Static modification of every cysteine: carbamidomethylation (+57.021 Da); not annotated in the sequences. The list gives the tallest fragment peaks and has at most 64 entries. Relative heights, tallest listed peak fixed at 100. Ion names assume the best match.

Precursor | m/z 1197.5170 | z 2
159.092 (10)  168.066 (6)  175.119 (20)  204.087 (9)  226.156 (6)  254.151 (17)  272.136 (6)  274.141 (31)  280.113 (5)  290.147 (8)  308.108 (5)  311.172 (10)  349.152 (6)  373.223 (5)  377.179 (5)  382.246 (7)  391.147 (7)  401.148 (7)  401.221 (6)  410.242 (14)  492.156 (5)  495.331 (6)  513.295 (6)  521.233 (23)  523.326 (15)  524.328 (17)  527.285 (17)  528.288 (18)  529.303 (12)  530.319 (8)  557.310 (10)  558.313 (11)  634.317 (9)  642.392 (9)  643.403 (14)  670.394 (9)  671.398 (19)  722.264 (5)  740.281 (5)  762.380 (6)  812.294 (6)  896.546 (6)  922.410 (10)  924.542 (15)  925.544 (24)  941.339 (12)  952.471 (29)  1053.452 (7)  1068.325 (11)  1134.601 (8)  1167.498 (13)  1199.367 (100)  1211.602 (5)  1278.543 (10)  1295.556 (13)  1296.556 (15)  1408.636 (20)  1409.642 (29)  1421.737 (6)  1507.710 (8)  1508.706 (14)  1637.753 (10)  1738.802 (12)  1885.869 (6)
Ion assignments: 175.12: y(1) +R; 290.15: y(2) +N(+0.98); 377.18: y(3) +S; 521.23: y(5) +GS; 634.32: y(6) +I; 762.38: y(7) +Q; 922.41: y(8) +C; 1053.45: y(9) +M; 1167.50: y(10) +N; 1295.56: y(11) +Q; 1408.64: y(12) +L; 1507.71: y(13) +V; 272.14: y(2)-H2O; 1278.54: y(11)-NH3; 492.16: b(4)-H2O; 740.28: b(6)-H2O; 1296.56: y(11) 13C; 1409.64: y(12) 13C
Rank 1: EGYCFTEVLQNMCQIGSSN(+0.98)R - confident
Modifications: deamidation on N19; Formula: C98H152N28O36S3; Calculated mass: 2393.0086 Da; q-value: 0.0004

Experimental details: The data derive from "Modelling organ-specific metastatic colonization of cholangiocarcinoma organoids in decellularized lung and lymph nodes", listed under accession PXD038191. The sample was sourced from Homo sapiens. Sample details: material: decellularized lung tissue. Proteins were digested with trypsin. Recorded with HCD fragmentation (instrument: Orbitrap Fusion Lumos).